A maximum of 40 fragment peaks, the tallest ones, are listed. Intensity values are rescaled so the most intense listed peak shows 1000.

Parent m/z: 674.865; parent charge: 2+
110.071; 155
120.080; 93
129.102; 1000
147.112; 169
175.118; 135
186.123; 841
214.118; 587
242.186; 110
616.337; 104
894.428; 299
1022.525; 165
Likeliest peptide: NVLKYDDVLNR
Match confidence: very high
Modified residues: none; Calculated mass: 1347.7147 Da; Matched intensity: 61%; Order not shown by the fragments: N1-V2, Y5-D6, D7-N10
Peak assignments:
110.071; 155 (unknown)
120.080; 93 (unknown)
129.102; 1000 (unknown)
147.112; 169 (unknown)
175.118; 135 (y1)
186.123; 841 (a2)
214.118; 587 (b2)
242.186; 110 (int(LK))
616.337; 104 (y5)
894.428; 299 (y7)
1022.525; 165 (y8)

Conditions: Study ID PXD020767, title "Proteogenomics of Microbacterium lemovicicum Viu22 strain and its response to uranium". Species sampled: Microbacterium sp. LEw-1055. Recorded for this sample: strain: Viu22. Digestion protease: trypsin. Recorded on Q Exactive HF.